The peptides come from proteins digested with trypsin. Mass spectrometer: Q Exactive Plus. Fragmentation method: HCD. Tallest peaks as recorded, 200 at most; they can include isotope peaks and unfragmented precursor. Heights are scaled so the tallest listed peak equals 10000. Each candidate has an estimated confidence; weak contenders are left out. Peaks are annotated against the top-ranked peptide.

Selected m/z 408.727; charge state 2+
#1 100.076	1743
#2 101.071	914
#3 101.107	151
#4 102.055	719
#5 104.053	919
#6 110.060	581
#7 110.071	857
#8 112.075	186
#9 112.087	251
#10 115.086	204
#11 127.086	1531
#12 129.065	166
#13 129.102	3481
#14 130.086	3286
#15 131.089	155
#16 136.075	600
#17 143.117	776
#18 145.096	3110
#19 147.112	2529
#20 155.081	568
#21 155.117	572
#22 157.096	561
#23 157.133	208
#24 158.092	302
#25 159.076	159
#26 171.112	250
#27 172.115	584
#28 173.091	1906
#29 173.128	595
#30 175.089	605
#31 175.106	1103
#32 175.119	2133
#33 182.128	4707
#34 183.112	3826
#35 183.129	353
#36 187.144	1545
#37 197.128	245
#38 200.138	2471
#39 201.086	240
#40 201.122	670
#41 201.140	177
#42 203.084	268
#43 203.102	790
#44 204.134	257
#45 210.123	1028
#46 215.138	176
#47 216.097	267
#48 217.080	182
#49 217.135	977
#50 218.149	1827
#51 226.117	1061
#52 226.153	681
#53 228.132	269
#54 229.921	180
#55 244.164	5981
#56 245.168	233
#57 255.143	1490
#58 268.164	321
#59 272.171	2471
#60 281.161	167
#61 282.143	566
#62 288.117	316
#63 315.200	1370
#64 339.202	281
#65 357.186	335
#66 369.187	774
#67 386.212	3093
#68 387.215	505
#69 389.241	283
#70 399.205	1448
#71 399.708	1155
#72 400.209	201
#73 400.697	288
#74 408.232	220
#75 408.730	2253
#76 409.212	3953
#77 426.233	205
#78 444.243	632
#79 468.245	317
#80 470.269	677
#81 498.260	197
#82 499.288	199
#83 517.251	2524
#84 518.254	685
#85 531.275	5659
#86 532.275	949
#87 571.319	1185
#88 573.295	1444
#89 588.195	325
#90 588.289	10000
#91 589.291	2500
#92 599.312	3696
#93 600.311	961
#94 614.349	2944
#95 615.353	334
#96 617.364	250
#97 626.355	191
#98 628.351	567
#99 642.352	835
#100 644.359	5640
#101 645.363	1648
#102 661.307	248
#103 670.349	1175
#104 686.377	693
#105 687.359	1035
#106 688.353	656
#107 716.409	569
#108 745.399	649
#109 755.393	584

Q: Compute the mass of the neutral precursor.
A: Using (m/z − 1.00728) × 2, the mass is 815.439 Da.

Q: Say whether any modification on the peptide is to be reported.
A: No modification to report.

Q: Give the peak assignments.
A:
147.11	y1
244.16	y2
315.20	y3
444.24	y4
531.28	y5
644.36	y6
745.40	y7
173.09	b2
129.10	y1-18
130.09	y1-17
226.15	y2-18
426.23	y4-18
155.08	b2-18
268.16	b3-18
145.10	a2
288.12	int. SEA
101.11	imm K
102.06	imm E
131.09	y1-17 iso1
245.17	y2 iso1
532.28	y5 iso1
645.36	y6 iso1

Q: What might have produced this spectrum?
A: ATLSEAPK [99%]